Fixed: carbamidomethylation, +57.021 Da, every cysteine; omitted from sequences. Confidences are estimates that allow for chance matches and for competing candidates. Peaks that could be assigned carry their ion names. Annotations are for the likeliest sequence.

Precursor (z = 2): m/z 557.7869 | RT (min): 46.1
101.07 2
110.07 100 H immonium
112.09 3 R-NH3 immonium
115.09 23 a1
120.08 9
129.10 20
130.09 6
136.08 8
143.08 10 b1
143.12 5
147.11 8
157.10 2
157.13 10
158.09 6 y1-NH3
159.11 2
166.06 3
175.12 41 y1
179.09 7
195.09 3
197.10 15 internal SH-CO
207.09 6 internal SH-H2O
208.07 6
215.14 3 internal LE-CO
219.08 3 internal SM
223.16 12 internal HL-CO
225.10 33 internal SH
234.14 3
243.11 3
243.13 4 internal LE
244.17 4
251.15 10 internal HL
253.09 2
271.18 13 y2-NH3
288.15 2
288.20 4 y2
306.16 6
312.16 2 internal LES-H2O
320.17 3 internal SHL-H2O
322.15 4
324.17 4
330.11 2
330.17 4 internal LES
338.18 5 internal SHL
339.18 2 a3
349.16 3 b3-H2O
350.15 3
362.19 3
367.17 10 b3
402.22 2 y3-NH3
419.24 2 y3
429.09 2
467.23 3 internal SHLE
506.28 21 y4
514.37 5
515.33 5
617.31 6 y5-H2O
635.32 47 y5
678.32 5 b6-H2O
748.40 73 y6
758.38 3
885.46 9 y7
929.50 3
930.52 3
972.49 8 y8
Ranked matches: {"[Carbamyl]-VSHLESMLR": 0.99}
Molecular formula: C46H79N15O15S
Calculated monoisotopic mass: 1113.5601 Da
Error: -0.7 ppm
Cleavages seen: 8 of 8
Protein's organism: Homo sapiens
Observed mass: 1113.559 Da

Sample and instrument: Species sampled: Homo sapiens. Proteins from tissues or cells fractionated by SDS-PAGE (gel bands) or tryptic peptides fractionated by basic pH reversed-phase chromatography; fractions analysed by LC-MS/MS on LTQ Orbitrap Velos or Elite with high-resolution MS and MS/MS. Experimental condition: clinical group: histologically normal; time: adult; material: monocytes; extract: basic reversed-phase peptide fractionation; method: basic reversed-phase fractionation, LTQ Orbitrap Velos; fraction: 23. The protein sample was treated with trypsin for digestion. Dissociation method: HCD.